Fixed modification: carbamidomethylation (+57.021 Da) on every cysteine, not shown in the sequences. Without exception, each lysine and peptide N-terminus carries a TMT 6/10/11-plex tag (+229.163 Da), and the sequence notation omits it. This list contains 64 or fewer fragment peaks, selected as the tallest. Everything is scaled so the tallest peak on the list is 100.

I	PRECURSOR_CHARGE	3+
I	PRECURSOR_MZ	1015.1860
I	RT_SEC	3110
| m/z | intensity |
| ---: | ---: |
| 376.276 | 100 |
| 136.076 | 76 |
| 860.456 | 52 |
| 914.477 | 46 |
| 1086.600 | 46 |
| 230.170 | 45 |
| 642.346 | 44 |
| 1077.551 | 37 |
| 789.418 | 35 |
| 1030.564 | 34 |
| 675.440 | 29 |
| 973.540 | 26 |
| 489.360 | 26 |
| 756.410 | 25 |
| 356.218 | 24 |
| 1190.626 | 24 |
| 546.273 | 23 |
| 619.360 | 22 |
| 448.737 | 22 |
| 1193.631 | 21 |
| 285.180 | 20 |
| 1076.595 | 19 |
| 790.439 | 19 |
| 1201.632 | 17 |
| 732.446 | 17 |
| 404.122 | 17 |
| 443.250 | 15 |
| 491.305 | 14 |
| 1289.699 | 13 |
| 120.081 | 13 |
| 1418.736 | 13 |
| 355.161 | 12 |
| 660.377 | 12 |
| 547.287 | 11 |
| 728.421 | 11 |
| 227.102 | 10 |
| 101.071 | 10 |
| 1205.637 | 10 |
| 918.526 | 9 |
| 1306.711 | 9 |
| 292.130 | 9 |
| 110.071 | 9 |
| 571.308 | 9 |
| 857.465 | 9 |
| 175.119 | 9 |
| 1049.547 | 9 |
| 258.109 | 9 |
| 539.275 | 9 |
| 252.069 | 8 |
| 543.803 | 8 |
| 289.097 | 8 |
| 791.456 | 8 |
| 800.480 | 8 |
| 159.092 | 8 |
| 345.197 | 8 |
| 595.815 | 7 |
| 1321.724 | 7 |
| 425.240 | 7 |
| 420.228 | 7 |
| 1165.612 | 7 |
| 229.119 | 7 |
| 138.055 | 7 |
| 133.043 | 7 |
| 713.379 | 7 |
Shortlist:
1. DGGSPITGYLVEYQEEGTQDWIK (confidence 0.99)
Modifications: only the fixed ones | Mass error: +4.4 ppm | Cleavages seen: 15 of 22 | Source protein: Titin (TTN, Q8WZ42) | Stretches of unproven order: G2-S4, P5-I6, Y13-E15, G17-T18, Q19-D20
Peak identities: 101.071 is imm(Q); 136.076 is imm(Y); 159.092 is imm(W); 230.170 is whole tag; 345.197 is b1; 376.276 is y1; 489.360 is y2; 546.273 is b4; 675.440 is y3; 756.410 is b6; 857.465 is b7; 914.477 is b8; 918.526 is y5; 1049.547 is a9; 1076.595 is y7; 1077.551 is b9; 1190.626 is b10; 1205.637 is y8; 1289.699 is b11; 1418.736 is b12

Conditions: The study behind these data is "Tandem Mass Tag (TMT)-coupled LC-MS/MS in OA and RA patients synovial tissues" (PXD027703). The specimen is from Homo sapiens. Synovial tissue lysed in SDT buffer (SDS, Tris, DTT), trypsin digestion, TMT labelling, high pH reversed-phase fractionation into fractions, LC-MS/MS on Q Exactive. The sample: run type: fraction series; material: synovial tissue; mixed groups: rheumatoid arthritis pools and osteoarthritis pools; extract: high pH reversed-phase peptide fraction. The enzyme used for digestion was trypsin. Instrument: Q Exactive; fragmentation: HCD.